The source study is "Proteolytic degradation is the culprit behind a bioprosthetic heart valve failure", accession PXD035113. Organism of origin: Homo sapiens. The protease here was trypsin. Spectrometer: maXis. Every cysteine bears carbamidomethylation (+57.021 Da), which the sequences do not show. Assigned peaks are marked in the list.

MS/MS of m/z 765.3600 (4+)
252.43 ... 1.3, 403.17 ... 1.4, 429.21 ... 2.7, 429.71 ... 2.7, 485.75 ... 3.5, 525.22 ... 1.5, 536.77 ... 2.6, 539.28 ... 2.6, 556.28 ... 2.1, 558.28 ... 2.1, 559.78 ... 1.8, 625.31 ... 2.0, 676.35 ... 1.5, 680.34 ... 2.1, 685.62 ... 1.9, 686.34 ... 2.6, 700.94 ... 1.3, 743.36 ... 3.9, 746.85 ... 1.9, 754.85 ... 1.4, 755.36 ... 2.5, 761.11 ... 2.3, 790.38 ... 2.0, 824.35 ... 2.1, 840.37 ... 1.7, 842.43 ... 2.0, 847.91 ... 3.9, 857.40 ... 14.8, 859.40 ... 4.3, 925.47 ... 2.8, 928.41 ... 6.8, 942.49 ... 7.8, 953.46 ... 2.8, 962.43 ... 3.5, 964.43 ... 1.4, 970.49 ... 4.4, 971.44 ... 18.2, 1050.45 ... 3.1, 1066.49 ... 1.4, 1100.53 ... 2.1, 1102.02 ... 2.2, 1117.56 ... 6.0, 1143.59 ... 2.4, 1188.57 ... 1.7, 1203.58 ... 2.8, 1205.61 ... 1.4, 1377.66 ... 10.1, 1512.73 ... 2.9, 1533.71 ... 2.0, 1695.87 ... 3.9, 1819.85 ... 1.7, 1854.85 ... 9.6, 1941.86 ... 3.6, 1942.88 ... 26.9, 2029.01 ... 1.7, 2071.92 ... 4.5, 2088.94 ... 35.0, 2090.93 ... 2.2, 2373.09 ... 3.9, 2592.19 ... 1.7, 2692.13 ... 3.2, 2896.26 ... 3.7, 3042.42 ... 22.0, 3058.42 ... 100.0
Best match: no confident match
Precursor neutral mass: 3057.411 Da